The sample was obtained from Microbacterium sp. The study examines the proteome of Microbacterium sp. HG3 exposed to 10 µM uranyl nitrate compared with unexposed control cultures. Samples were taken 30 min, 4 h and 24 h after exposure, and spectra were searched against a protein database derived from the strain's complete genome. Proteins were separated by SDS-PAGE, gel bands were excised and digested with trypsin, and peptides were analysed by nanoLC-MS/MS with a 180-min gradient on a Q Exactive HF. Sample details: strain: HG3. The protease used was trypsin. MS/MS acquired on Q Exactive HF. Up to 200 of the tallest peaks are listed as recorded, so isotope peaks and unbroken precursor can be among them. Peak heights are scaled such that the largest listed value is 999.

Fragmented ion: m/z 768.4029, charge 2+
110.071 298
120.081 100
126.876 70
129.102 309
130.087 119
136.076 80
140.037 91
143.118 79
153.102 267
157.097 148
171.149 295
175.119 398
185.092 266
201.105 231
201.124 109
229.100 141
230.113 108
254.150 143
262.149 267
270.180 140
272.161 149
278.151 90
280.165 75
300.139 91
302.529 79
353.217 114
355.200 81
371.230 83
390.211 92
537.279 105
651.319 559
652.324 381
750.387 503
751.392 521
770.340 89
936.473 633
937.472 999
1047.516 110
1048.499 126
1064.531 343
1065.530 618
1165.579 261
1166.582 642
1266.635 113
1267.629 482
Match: VGLTTQWVNFQSR
Confidence in the match: 0.99
Mods: none
Formula: C69H106N20O20
Theoretical neutral mass: 1534.7892 Da
Precursor mass error: +1.3 ppm
Intensity explained: 46%
Bonds covered: 11 of 12
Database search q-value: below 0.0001
Neutral mass: 1534.791 Da
Order not fixed by the main ion series: V1-G2
Peak annotations:
* 120.081 = imm. F
* 129.102 = a2
* 157.097 = b2
* 175.119 = y1
* 230.113 = int. TQ
* 254.150 = int. GLT-H2O
* 262.149 = y2
* 270.180 = b3
* 272.161 = int. GLT
* 353.217 = b4-H2O
* 371.230 = b4
* 390.211 = y3
* 537.279 = y4
* 651.319 = y5
* 652.324 = y5 13C
* 750.387 = y6
* 936.473 = y7
* 1047.516 = y8-NH3
* 1064.531 = y8
* 1165.579 = y9
* 1266.635 = y10